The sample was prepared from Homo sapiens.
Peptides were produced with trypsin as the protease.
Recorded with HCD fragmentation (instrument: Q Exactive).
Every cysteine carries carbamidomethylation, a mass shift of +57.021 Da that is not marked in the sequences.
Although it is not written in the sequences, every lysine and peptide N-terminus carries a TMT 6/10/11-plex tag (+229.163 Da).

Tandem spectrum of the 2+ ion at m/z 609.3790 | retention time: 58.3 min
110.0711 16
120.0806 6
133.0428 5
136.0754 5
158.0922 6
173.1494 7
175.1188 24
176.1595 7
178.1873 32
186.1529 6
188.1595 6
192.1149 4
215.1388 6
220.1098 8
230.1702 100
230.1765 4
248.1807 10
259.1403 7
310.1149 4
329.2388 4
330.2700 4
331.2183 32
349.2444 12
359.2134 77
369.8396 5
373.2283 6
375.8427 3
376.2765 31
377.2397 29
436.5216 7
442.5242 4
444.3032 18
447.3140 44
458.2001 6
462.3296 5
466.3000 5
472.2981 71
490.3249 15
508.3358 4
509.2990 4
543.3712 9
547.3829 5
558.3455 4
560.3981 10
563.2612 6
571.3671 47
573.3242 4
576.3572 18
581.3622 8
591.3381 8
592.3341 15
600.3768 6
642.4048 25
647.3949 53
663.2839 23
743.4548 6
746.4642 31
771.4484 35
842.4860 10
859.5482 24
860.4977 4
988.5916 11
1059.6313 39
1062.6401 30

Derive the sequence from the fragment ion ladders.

Given a precursor m/z of 609.3790 and a charge of 2+, the neutral mass equals 1216.743 Da.

y ladder from the C-terminus, baseline water + proton = 19.018:
y1 376.2765: +357.2587 = K(+229.16)
y2 447.3140: +71.0375 = A
y3 576.3572: +129.0432 = E
y4 647.3949: +71.0377 = A
y5 746.4642: +99.0693 = V
y6 859.5482: +113.0840 = L/I
What is left from the last y ion to MH+: 358.20 = E with the terminal +229.16

Here is the b series, read from the N-terminus and starting from a proton (1.007):
b1 359.2134: +358.2061 = E with the terminal +229.16
b2 472.2981: +113.0847 = L/I
b3 571.3671: +99.0690 = V
b4 642.4048: +71.0377 = A
b5 771.4484: +129.0436 = E
b6 842.4860: +71.0376 = A
From the end of the b ladder to the whole peptide (MH+, less water): 357.25 = K(+229.16)

This spectrum was matched to ELVAEAK, which has a computed mass of 1216.743 Da. Caveat: nothing in these steps tells L from I.

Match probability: 0.99
Peak annotations:
376.28 y(1)+
447.31 y(2)+
576.36 y(3)+
647.39 y(4)+
746.46 y(5)+
859.55 y(6)+
359.21 b(1)+
472.30 b(2)+
571.37 b(3)+
642.40 b(4)+
771.45 b(5)+
842.49 b(6)+
558.35 y(3)-H2O+
331.22 a(1)+
444.30 a(2)+
543.37 a(3)+
743.45 a(5)+
600.38 precursor-H2O++
230.17 tag ion